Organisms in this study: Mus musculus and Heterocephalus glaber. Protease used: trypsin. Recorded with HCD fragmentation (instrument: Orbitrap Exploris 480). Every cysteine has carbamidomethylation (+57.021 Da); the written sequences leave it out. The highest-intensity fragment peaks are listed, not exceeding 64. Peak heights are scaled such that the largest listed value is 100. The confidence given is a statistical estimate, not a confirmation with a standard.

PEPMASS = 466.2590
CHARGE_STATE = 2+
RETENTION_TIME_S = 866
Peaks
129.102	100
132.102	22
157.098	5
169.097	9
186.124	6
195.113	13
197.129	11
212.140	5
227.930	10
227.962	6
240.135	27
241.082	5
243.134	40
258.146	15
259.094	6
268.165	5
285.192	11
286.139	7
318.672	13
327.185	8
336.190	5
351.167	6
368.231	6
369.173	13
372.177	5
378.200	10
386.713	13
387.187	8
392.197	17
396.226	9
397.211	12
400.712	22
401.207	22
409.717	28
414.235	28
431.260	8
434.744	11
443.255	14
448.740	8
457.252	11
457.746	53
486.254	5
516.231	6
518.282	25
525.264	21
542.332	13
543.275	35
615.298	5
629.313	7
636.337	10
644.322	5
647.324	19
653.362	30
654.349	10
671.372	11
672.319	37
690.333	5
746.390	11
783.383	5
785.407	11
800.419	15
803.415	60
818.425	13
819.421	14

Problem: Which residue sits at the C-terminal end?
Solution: L/I, that is, leucine or isoleucine.

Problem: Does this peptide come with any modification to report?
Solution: No.

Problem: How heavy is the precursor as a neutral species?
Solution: By the relation M = (m/z − 1.00728) × 2, M is 930.503 Da.

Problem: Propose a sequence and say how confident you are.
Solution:
- KGVEKEEL | 0.99

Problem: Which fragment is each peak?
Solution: 132.10 (y1+), 518.28 (y4+), 647.32 (y5+), 746.39 (y6+), 803.42 (y7+), 186.12 (b2+), 285.19 (b3+), 414.24 (b4+), 542.33 (b5+), 671.37 (b6+), 336.19 (b6++), 800.42 (b7+), 400.71 (b7++), 243.13 (y2-H2O+), 372.18 (y3-H2O+), 629.31 (y5-H2O+), 785.41 (y7-H2O+), 169.10 (b2-NH3+), 268.17 (b3-NH3+), 396.23 (b4-H2O+), 397.21 (b4-NH3+), 653.36 (b6-H2O+), 654.35 (b6-NH3+), 327.19 (b6-H2O++), 783.38 (b7-NH3+), 392.20 (b7-NH3++), 457.25 (parent-H2O++), 457.75 (parent-NH3++), 129.10 (internal-GV-CO), 157.10 (internal-GV), 240.14 (internal-EK-H2O), 241.08 (internal-EE-H2O), 258.15 (internal-EK), 259.09 (internal-EE), 286.14 (internal-GVE), 387.19 (internal-EKE), 486.25 (internal-VEKE), 516.23 (internal-EKEE)

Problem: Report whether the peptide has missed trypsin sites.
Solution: 2, located after K1 and K5.